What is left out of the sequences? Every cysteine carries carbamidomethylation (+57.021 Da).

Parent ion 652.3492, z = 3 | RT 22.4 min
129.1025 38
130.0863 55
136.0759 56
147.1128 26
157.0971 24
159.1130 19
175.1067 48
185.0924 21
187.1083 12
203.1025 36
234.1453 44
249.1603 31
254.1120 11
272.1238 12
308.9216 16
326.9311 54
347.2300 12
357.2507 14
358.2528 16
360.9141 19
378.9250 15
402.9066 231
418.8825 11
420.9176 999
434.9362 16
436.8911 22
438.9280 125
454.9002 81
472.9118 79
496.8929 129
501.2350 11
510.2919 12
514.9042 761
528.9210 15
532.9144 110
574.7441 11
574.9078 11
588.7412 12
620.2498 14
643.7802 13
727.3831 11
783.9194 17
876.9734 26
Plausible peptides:
- TTSVLNTGEKVDTVYISK (90%)
Modifications: none
Formula: C85H143N21O31
Precursor mass error: -0.1 ppm
Bond coverage: 7 of 17
From protein: Uncharacterized protein (H312_02172, A0A059EZH6)
Location: 125-142
Organism: Anncaliia algerae
Observed mass: 1954.026 Da
Labelled peaks:
129.1025 38 y1-H2O
130.0863 55 y1-NH3
136.0759 56 imm Y
147.1128 26 y1
157.0971 24 n/a
159.1130 19 n/a
175.1067 48 a2
185.0924 21 b2-H2O
187.1083 12 n/a
203.1025 36 b2
234.1453 44 y2
249.1603 31 n/a
254.1120 11 n/a
272.1238 12 b3-H2O
308.9216 16 n/a
326.9311 54 n/a
347.2300 12 y3
357.2507 14 n/a
358.2528 16 n/a
360.9141 19 n/a
378.9250 15 n/a
402.9066 231 n/a
418.8825 11 n/a
420.9176 999 n/a
434.9362 16 n/a
436.8911 22 n/a
438.9280 125 n/a
454.9002 81 n/a
472.9118 79 n/a
496.8929 129 n/a
501.2350 11 n/a
510.2919 12 y4
514.9042 761 n/a
528.9210 15 n/a
532.9144 110 n/a
574.7441 11 n/a
574.9078 11 n/a
588.7412 12 n/a
620.2498 14 n/a
643.7802 13 n/a
727.3831 11 y13^2
783.9194 17 y14^2
876.9734 26 y16^2

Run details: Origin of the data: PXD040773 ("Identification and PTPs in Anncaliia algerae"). The origin of the sample is Anncaliia algerae. Sample conditions: material: purified polar tubes from germinated spores; extract: 2.5% SDS extract. Digestion enzyme: trypsin. The peptide ions were fragmented by HCD; the mass spectrometer was Q Exactive HF.